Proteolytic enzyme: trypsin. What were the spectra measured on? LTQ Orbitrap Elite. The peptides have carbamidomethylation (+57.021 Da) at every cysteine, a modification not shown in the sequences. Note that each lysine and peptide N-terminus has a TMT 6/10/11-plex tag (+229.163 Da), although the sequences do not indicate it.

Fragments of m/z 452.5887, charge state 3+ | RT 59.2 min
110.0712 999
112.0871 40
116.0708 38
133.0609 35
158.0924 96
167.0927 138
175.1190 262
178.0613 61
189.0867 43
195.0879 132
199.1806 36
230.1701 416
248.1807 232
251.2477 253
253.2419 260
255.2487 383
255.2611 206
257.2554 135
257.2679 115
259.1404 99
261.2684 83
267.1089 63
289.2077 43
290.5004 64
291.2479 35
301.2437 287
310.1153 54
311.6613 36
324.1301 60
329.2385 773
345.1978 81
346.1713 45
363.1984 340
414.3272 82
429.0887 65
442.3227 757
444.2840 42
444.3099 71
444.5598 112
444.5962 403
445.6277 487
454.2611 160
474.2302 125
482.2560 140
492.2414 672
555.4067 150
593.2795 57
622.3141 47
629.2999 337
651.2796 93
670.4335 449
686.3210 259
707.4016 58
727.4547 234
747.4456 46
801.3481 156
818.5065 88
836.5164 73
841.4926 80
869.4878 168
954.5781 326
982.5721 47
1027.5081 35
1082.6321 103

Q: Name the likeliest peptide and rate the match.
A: VLIDGHESTR, probability 99%

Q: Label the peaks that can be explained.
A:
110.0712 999 imm(H)
112.0871 40 imm(R-NH3)
116.0708 38 n/a
133.0609 35 n/a
158.0924 96 y(1)-NH3
167.0927 138 internal-GH-CO
175.1190 262 y(1)
178.0613 61 n/a
189.0867 43 internal-ST
195.0879 132 internal-GH
199.1806 36 n/a
230.1701 416 whole tag
248.1807 232 n/a
251.2477 253 n/a
253.2419 260 n/a
255.2487 383 n/a
255.2611 206 n/a
257.2554 135 n/a
257.2679 115 n/a
259.1404 99 y(2)-NH3
261.2684 83 n/a
267.1089 63 internal-HE
289.2077 43 n/a
290.5004 64 n/a
291.2479 35 n/a
301.2437 287 a(1)
310.1153 54 internal-DGH
311.6613 36 n/a
324.1301 60 internal-GHE
329.2385 773 b(1)
345.1978 81 n/a
346.1713 45 y(3)-NH3
363.1984 340 y(3)
414.3272 82 a(2)
429.0887 65 n/a
442.3227 757 b(2)
444.2840 42 n/a
444.3099 71 n/a
444.5598 112 n/a
444.5962 403 n/a
445.6277 487 n/a
454.2611 160 n/a
474.2302 125 y(4)-H2O
482.2560 140 n/a
492.2414 672 y(4)
555.4067 150 b(3)
593.2795 57 n/a
622.3141 47 n/a
629.2999 337 y(5)
651.2796 93 n/a
670.4335 449 b(4)
686.3210 259 y(6)
707.4016 58 n/a
727.4547 234 b(5)
747.4456 46 n/a
801.3481 156 y(7)
818.5065 88 n/a
836.5164 73 n/a
841.4926 80 n/a
869.4878 168 n/a
954.5781 326 n/a
982.5721 47 n/a
1027.5081 35 y(9)
1082.6321 103 n/a

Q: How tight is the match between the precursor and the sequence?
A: m/z calculated: 452.5875. Resulting error: +2.6 ppm.